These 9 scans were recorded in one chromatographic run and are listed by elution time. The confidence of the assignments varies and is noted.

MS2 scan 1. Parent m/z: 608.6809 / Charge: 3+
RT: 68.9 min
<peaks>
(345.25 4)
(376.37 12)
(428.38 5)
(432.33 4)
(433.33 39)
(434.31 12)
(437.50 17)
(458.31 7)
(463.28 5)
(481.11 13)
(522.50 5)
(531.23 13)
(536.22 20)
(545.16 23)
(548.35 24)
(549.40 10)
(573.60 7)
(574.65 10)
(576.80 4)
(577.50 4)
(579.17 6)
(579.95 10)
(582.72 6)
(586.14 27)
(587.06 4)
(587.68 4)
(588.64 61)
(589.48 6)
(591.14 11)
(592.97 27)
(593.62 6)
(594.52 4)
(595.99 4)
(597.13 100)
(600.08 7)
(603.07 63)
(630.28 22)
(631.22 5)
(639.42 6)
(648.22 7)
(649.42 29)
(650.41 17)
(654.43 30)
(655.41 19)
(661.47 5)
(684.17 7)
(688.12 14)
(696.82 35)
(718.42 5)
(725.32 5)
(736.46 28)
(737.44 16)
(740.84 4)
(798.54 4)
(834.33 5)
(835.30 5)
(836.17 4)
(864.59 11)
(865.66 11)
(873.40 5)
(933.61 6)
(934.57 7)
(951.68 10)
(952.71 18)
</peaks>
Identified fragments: 603.07: prec-H2O+++, 588.64: b9++, 433.33: y2+, 696.82: b11++, 654.43: b4+, 649.42: y4+, 736.46: y5+, 586.14: y9++, 548.35: y3+, 545.16: b8++, 437.50: y6++, 737.44: y5+ M+1, 481.11: y7++, 434.31: y2+ M+1, 376.37: y1+, 864.59: b6+, 951.68: b7+, 549.40: y3+ M+1, 458.31: b2+, 933.61: b7-H2O+, 718.42: y5-H2O+, 873.40: y6+, 345.25: b1+
Peptide: (tmt)-DIPVPLSHSTN(deam)GK(tmt)
Assignment confidence: 98%

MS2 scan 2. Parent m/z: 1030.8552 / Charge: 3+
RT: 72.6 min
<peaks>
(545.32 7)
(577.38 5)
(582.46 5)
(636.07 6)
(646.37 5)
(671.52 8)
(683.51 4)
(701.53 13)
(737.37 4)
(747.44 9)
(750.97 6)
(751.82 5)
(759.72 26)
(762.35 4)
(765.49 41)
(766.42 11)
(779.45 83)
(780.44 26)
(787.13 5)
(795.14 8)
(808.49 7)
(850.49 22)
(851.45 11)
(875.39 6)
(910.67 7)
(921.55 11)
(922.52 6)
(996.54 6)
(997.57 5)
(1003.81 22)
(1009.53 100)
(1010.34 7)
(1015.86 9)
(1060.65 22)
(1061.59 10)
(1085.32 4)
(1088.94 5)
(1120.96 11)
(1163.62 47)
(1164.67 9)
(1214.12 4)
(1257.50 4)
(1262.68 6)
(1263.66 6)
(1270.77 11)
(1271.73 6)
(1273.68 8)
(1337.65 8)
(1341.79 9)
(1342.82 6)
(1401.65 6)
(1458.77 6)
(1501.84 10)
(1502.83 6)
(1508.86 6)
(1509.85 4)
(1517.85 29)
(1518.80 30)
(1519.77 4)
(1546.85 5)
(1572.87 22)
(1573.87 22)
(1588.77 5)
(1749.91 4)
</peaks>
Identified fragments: 779.45: y6+, 1163.62: y22++, 765.49: b5+, 1518.80: y14+, 780.44: y6+ M+1, 759.72: y14++, 1060.65: b8+, 1573.87: b13+ M+1, 850.49: y7+, 1572.87: b13+, 921.55: y8+, 766.42: b5+ M+1, 1270.77: b10+, 851.45: y7+ M+1, 1120.96: b20++, 1061.59: b8+ M+1, 1501.84: b12+, 1341.79: b11+, 747.44: b5-H2O+, 1164.67: y10+, 1015.86: y19++, 1273.68: b23++, 1337.65: b24++, 545.32: y4+, 1458.77: b26++, 1271.73: b10+ M+1, 1342.82: b11+ M+1, 750.97: y14-H2O++, 875.39: y16++, 922.52: y8+ M+1, 1502.83: b12+ M+1, 577.38: b3+, 646.37: b4-H2O+, 1214.12: y23++, 762.35: y6-NH3+, 1519.77: y14+ M+1, 1749.91: y16+
Peptide: (tmt)-M(ox)LSSTPPTPIAC(cam)APSAVN(deam)QAAPHQQNR
Assignment confidence: 40%
Next best: (tmt)-M(ox)LSSTPPTPIAC(cam)APSAVNQ(deam)AAPHQQNR (40%); (tmt)-M(ox)LSSTPPTPIAC(cam)APSAVNQAAPHQQNR with an M+1 precursor (5%)
Either deamidation, or the instrument picked a heavier isotope.

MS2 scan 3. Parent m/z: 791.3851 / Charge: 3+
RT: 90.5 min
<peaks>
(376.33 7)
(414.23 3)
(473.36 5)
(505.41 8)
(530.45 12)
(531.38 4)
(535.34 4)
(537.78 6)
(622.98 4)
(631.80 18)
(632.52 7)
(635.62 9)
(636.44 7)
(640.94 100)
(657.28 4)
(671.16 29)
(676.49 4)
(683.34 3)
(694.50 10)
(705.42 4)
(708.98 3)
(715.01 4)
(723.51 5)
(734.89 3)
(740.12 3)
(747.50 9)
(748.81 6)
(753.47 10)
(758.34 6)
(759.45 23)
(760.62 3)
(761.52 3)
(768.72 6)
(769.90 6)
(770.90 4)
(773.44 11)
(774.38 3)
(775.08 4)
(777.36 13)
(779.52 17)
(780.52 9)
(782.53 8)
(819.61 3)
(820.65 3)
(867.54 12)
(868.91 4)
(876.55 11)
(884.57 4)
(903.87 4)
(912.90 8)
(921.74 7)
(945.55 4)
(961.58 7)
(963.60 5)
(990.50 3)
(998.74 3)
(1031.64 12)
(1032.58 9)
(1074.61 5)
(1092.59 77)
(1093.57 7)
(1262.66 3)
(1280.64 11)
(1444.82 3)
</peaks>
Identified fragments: 640.94: y10++, 1092.59: b8+, 631.80: y10-H2O++, 867.54: y6+, 876.55: b6+, 1280.64: y10+, 753.47: b12++, 747.50: b5+, 780.52: y5+, 505.41: y2+, 1093.57: b8+ M+1, 376.33: y1+, 963.60: b7+, 723.51: y4+, 1074.61: b8-H2O+, 676.49: b4+, 945.55: b7-H2O+, 535.34: y8++, 414.23: b2+, 1262.66: y10-H2O+
Peptide: (tmt)-IAFDAESEPNN(deam)SSGSMEK(tmt)
Assignment confidence: 60%
Next best: (tmt)-IAFDAESEPN(deam)NSSGSMEK(tmt) (35%)
The peaks do not settle the modification site.

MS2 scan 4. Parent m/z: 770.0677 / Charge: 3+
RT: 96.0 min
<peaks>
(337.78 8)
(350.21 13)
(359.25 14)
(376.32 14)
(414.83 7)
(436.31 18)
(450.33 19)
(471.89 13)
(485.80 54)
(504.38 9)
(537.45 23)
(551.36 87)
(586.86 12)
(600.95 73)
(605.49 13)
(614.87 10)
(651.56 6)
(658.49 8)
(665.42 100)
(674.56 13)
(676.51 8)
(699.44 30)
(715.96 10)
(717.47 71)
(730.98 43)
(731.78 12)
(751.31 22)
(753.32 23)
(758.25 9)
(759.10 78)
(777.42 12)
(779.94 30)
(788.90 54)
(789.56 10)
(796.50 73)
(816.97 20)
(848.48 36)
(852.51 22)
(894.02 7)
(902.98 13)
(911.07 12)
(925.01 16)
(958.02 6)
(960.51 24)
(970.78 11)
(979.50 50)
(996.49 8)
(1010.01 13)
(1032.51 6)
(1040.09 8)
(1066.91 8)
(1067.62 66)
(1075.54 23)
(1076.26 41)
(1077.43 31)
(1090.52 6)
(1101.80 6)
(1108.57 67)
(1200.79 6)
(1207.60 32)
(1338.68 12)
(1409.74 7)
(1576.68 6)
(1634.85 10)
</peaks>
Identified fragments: none made
Peptide: no peptide assigned

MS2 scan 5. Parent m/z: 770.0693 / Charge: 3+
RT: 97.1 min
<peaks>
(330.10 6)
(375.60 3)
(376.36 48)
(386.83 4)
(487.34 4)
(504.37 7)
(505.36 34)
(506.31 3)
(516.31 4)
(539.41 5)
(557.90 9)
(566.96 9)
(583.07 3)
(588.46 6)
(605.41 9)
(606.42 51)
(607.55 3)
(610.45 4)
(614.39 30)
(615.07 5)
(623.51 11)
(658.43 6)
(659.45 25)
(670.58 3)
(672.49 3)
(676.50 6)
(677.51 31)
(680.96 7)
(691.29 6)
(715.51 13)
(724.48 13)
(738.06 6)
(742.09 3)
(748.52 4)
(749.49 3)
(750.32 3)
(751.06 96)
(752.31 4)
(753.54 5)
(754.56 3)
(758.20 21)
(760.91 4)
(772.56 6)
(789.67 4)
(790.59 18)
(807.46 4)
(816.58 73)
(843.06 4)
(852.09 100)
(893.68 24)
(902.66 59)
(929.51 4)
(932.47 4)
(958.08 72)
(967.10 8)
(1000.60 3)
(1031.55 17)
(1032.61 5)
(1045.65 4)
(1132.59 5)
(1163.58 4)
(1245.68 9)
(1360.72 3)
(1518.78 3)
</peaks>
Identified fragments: 852.09: b14++, 751.06: b12-H2O++, 816.58: b13++, 958.08: b16-H2O++, 902.66: b15++, 606.42: y3+, 376.36: y1+, 505.36: y2+, 677.51: y4+, 614.39: b9-H2O++, 659.45: y4-H2O+, 893.68: b15-H2O++, 790.59: y5+, 1031.55: b7+, 715.51: b11-H2O++, 724.48: b11++, 623.51: b9++, 557.90: b8-H2O++, 566.96: b8++, 1245.68: b9+, 967.10: b16++, 772.56: y5-H2O+, 588.46: y3-H2O+, 1032.61: b7+ M+1, 1132.59: b8+, 487.34: y2-H2O+, 843.06: b14-H2O++, 807.46: b13-H2O++, 932.47: b6+, 1045.65: y8-H2O+, 506.31: y2+ M+1, 607.55: y3+ M+1, 1360.72: b10+, 1518.78: b12+
Peptide: (tmt)-DQTDDQVTIDSALATQ(deam)K(tmt)
Assignment confidence: 98%

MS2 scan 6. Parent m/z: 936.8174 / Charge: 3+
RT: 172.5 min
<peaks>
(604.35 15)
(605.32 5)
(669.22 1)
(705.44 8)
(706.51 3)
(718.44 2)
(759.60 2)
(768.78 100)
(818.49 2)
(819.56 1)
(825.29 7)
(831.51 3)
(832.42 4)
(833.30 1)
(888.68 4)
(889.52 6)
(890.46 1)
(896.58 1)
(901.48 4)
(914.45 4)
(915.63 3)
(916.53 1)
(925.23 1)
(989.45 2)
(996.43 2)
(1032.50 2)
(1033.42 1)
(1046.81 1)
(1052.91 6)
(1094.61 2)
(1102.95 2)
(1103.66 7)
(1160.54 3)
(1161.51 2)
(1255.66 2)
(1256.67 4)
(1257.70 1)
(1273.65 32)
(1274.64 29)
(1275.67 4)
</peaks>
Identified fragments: 768.78: y12++, 1273.65: b11+, 1274.64: b11+ M+1, 604.35: y3+, 705.44: y4+, 889.52: y6+, 605.32: y3+ M+1, 832.42: b7+, 706.51: y4+ M+1, 1160.54: b10+, 1255.66: b11-H2O+, 1032.50: b9+, 1161.51: b10+ M+1, 1033.42: b9+ M+1, 833.30: b7+ M+1, 890.46: y6+ M+1
Peptide: NENPVDYTVQIPPSTTYAITPMK(tmt)
Assignment confidence: 90%

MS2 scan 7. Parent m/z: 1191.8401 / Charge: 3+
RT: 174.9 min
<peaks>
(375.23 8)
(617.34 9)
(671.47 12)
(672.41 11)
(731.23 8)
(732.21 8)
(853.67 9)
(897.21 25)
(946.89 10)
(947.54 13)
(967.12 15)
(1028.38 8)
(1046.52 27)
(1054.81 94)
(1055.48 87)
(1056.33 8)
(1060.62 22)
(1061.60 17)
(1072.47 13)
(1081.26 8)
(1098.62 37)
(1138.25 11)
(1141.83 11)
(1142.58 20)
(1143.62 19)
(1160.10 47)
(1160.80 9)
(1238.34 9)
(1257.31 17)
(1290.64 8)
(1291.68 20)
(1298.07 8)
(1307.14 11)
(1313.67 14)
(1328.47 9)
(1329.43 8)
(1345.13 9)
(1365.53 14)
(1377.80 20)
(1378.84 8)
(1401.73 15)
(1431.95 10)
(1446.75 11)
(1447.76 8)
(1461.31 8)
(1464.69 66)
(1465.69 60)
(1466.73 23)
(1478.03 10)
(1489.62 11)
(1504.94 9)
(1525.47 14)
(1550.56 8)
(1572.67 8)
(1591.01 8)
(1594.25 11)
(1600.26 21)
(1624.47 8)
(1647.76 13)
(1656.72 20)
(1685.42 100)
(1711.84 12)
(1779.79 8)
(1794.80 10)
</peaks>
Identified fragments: 1054.81: y18++, 1464.69: b11+, 1465.69: b11+ M+1, 897.21: y15++, 1060.62: b7+, 1142.58: y9+, 1377.80: b10+ or y24++, 1061.60: b7+ M+1, 947.54: b6+, 671.47: b4+, 1446.75: b11-H2O+, 1141.83: y20++, 1478.03: b24++, 853.67: y14++, 1328.47: y11+, 617.34: y5+, 375.23: y3+, 1329.43: y11+ M+1, 1290.64: b9+, 1779.79: b14+
Peptide: (tmt)-EALQFEIDDSSPSMSGC(cam)C(cam)GEDC(cam)SYEILSR with an M+2 precursor
Assignment confidence: 85%

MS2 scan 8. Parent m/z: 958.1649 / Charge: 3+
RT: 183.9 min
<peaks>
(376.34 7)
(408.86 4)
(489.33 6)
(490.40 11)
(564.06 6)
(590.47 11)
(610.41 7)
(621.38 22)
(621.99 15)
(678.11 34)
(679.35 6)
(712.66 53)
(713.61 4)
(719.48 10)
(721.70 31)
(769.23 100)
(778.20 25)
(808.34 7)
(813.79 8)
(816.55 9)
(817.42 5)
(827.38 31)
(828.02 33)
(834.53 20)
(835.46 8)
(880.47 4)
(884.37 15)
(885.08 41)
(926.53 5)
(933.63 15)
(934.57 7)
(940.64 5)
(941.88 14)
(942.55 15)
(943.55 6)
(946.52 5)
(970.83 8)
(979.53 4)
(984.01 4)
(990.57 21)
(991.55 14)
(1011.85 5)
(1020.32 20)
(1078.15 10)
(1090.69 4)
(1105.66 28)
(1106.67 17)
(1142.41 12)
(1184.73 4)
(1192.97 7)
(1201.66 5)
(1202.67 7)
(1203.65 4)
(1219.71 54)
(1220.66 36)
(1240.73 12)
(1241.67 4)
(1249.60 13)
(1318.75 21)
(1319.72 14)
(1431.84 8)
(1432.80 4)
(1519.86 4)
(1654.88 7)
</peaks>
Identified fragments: 769.23: b11-H2O++, 1219.71: y9+, 712.66: b10-H2O++, 1220.66: y9+ M+1, 678.11: b9++, 827.38: b12++, 721.70: b10++, 1105.66: y8+, 778.20: b11++, 621.38: b8++, 990.57: y7+, 1318.75: y10+, 1020.32: b16++ or y16-H2O++, 834.53: y5+, 1106.67: y8+ M+1, 884.37: b13++, 933.63: y6+, 991.55: y7+ M+1, 941.88: b14++, 1319.72: y10+ M+1, 1249.60: b20++, 1142.41: b18++, 490.40: b6++, 590.47: y3+, 719.48: y4+, 1431.84: y11+, 835.46: y5+ M+1, 610.41: y9++, 934.57: y6+ M+1, 376.34: y1+, 1202.67: y9-NH3+, 489.33: y2+, 564.06: b7++, 1201.66: y9-H2O+, 1241.67: b8+, 1203.65: y9-NH3+ M+1, 979.53: b6+, 1432.80: y11+ M+1
Peptide: (tmt)-SQYAHYFDLSLVNN(deam)GVDETLK(tmt)
Assignment confidence: 95%

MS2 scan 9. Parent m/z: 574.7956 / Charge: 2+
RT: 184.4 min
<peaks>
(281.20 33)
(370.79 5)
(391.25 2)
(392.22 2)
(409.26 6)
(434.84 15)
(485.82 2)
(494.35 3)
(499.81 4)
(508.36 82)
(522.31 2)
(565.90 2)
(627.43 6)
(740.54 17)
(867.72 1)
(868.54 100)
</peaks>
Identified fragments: 868.54: b5+, 281.20: y2+, 740.54: b4+, 409.26: y3+, 627.43: b3+, 565.90: prec-H2O++, 391.25: y3-H2O+, 522.31: y4+
Peptide: (tmt)-YSFLQFD
Assignment confidence: 98%

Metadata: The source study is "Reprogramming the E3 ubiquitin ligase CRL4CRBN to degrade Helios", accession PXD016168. Organism: Homo sapiens. Experimental condition: run type: fraction series; strain: Jurkat; material: cells; health: T-cell acute lymphoblastic leukemia cell line; time: 4 hours; tmt channels: vehicle (DMSO) x3, ALV1 1 µM, ALV2 1 µM; fraction: 10. Proteins were digested with trypsin. Acquisition details: instrument Orbitrap Fusion Lumos, fragmentation CID. Fragment masses are of low resolution, good to about 0.5 m/z.